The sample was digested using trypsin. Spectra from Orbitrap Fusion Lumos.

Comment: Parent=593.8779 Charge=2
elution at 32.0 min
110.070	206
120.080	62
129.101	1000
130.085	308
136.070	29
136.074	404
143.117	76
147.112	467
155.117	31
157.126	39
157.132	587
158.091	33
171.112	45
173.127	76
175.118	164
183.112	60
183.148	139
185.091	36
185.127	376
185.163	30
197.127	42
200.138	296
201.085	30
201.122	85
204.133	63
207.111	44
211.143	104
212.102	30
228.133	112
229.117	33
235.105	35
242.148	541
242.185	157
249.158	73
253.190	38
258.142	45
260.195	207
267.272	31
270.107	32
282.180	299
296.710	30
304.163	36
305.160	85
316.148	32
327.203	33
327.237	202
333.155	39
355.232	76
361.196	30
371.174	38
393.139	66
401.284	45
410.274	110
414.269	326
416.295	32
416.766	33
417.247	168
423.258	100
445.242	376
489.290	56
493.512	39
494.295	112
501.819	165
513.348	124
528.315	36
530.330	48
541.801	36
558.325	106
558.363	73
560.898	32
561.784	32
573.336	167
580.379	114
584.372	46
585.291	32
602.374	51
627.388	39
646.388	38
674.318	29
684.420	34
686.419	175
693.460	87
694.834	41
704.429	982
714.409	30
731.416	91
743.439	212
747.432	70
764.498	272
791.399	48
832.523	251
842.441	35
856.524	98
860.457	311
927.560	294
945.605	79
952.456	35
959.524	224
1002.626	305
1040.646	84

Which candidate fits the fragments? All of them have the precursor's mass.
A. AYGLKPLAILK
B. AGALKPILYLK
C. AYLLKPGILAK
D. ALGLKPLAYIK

D. The matched b and y ions number 7 for A, 7 for B, 7 for C and 19 for D.

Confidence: 0.99
Marked peaks: [(129.101, "y1-H2O"), (130.085, "y1-NH3"), (136.074, "imm Y"), (143.117, "LG-CO internal"), (147.112, "y1"), (157.132, "a2"), (171.112, "LG internal"), (183.148, "PL-CO internal"), (185.127, "b2"), (207.111, "AY-CO internal"), (211.143, "PL internal"), (235.105, "AY internal"), (242.148, "b3"), (242.185, "y2-H2O"), (260.195, "y2"), (282.180, "b6-NH3++"), (327.237, "a4"), (355.232, "b4"), (410.274, "KPLA internal"), (416.766, "y7++"), (423.258, "y3"), (445.242, "PLAY internal"), (494.295, "y4"), (501.819, "y9++"), (558.325, "PLAYI internal"), (558.363, "y10++"), (580.379, "b6"), (693.460, "b7"), (704.429, "y6"), (764.498, "b8"), (832.523, "y7"), (927.560, "b9"), (945.605, "y8"), (1002.626, "y9"), (1040.646, "b10")]